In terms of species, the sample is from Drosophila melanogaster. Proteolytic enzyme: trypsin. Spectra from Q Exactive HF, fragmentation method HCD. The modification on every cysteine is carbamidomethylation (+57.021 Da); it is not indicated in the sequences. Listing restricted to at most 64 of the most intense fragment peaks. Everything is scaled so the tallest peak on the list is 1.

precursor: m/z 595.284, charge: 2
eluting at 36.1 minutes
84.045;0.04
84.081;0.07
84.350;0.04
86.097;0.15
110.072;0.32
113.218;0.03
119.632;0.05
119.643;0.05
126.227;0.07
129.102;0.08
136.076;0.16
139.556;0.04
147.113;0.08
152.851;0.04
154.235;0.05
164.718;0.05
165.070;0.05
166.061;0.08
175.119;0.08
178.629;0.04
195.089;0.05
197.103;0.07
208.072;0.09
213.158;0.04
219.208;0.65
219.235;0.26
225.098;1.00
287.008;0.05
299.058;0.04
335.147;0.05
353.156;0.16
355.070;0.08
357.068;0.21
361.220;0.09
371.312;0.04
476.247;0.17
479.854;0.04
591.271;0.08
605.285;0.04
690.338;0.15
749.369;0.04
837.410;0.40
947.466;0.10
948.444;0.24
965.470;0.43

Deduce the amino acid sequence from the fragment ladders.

The precursor at m/z 595.284, charge 2+, has a neutral mass of 1188.553 Da.

The y ladder begins at 19.018 (water plus a proton) and is read from the C-terminus:
y1 175.119: +156.101 = R
y3 361.220: +186.101 = tentatively S + V, order unknown
y4 476.247: +115.027 = D
y5 591.271: +115.024 = D
y6 690.338: +99.067 = V
y7 837.410: +147.072 = F
y8 965.470: +128.060 = Q
Final y -> MH+: 224.09 = tentatively H + S, order unknown

Reading the b ions from the N-terminus, with a proton (1.007) as the start:
b2 225.098: +224.091 = tentatively H + S, order unknown
b3 353.156: +128.058 = Q

The steps fix [224.091]QFVDD[186.101]R, where a mass stands for residues that they leave open.

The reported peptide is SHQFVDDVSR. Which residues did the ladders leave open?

The gap of 224.091 is SH, calculated 224.091.
The gap of 186.101 is VS, calculated 186.100.
Its calculated mass is 1188.552 Da, and the precursor gives 1188.553.

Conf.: 99%
Fragment assignments:
225.098	b2
965.470	y8
837.410	y7
110.072	Imm-H
948.444	y8-NH3
476.247	y4
353.156	b3
690.338	y6
947.466	y8-H2O
361.220	y3
591.271	y5
175.119	y1
197.103	a2
335.147	b3-H2O
84.045	Imm-Q-NH3